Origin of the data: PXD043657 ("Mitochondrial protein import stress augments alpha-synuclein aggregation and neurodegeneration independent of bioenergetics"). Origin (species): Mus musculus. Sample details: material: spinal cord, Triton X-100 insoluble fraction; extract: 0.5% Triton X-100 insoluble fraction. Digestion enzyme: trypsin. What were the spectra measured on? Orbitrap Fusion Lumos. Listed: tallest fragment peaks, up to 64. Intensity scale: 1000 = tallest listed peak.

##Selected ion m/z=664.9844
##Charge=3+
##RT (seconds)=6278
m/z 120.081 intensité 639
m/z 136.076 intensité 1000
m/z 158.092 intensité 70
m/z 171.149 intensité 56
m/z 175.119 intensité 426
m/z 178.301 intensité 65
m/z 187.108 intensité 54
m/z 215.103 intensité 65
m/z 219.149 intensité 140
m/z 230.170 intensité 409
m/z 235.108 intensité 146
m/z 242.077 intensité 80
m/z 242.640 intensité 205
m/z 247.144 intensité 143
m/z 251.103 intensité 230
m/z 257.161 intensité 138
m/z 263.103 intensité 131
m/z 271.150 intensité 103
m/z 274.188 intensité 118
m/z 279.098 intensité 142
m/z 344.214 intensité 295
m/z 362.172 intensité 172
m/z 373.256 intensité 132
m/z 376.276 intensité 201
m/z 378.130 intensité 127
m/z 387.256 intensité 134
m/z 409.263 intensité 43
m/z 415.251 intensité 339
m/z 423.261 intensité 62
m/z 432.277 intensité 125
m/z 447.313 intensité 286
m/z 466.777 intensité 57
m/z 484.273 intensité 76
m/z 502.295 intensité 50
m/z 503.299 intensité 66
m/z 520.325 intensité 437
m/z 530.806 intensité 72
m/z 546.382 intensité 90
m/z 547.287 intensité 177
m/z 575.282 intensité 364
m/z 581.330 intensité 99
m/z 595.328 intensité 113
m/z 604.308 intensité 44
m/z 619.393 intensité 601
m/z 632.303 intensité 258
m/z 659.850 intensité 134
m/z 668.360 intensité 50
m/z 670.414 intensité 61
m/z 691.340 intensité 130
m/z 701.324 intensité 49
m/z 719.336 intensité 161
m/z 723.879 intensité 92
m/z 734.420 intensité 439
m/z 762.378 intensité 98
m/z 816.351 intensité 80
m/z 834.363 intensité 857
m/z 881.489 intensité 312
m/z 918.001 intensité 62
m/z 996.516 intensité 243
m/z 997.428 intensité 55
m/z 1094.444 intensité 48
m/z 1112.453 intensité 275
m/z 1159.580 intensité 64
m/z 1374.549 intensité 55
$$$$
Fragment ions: y1 at 175.119; y2 at 274.188; y3 at 373.256; y4 at 520.325; y5 at 619.393; y6 at 734.420; y7 at 881.489; y8 at 996.516; y9 at 1159.580; b1 at 344.214; b2 at 415.251; b3 at 575.282; b4 at 632.303; b5 at 719.336; b6 at 834.363; b7 at 997.428; b8 at 1112.453; b10 at 1374.549; y1-NH3 at 158.092; y2-NH3 at 257.161; y4-NH3 at 503.299; b5-H2O at 701.324; b6-H2O at 816.351; b8-H2O at 1094.444; a2 at 387.256; a3 at 547.287; a4 at 604.308; a5 at 691.340; DV-CO internal at 187.108; DV internal at 215.103; VF-CO internal at 219.149; DF-CO internal at 235.108; VF internal at 247.144; DY-CO internal at 251.103; DF internal at 263.103; DY internal at 279.098; FDV internal at 362.172; DFD internal at 378.130; F immonium at 120.081; Y immonium at 136.076; tag ion at 230.170
Match: (tmt)-NAC(cam)GSDYDFDVFVVR (99%)
Mods: a TMT 6/10/11-plex tag on the N-terminus and carbamidomethylation on C3 | Monoisotopic mass: 1991.9250 Da | Matched intensity: 81% | Source protein: NADH dehydrogenase [ubiquinone] flavoprotein 1, mitochondrial (Ndufv1, Q91YT0) | Protein's organism: Mus musculus